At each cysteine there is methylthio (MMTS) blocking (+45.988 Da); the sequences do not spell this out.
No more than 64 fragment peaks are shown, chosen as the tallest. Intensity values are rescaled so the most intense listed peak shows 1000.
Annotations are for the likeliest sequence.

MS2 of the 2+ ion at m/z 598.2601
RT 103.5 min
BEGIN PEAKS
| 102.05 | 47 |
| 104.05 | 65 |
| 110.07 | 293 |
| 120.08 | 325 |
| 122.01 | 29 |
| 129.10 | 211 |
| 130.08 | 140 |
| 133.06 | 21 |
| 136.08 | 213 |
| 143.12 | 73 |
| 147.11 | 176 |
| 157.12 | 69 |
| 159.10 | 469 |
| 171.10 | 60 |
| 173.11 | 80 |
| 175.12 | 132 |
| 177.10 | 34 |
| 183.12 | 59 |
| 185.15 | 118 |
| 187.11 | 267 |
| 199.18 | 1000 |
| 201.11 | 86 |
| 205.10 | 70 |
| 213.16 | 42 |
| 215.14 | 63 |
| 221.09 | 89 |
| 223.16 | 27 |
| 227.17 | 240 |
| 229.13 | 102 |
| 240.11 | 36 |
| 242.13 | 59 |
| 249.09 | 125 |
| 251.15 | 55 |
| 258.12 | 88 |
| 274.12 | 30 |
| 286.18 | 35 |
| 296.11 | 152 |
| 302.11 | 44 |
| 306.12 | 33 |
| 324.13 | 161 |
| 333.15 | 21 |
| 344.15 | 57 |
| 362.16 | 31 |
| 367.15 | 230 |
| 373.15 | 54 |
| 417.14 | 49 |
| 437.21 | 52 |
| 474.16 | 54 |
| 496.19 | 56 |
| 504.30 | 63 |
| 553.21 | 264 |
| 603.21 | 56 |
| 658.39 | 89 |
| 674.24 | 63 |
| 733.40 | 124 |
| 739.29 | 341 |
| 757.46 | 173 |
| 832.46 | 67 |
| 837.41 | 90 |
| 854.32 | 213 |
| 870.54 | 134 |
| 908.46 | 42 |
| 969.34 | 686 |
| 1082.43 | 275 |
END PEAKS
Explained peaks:
y1	147.11
y2	296.11
y3	367.15
y4	496.19
y5	553.21
y6	739.29
y7	854.32
y8	969.34
y9	1082.43
b2	227.17
a2	199.18
int(DW-CO)	274.12
int(DW)	302.11
int(LDD)	344.15
int(WGE)	373.15
int(DDW)	417.14
int(DDWG)	474.16
Candidate sequences:
  ILDDWGEACK: firm, 99%
Formula: C51H78N12O17S2
Theoretical neutral mass: 1194.5049 Da
Precursor error: +0.6 ppm
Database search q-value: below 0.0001
Source protein: Mesencephalic astrocyte derived neurotrophic factor (MANF, E1C9J2)
Location: 141-150
Precursor neutral mass: 1194.506 Da

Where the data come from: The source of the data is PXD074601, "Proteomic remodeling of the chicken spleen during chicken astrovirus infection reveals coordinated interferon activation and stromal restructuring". Taxonomy: Gallus gallus. Proteins were proteolysed with trypsin. The mass spectrometer was Q Exactive.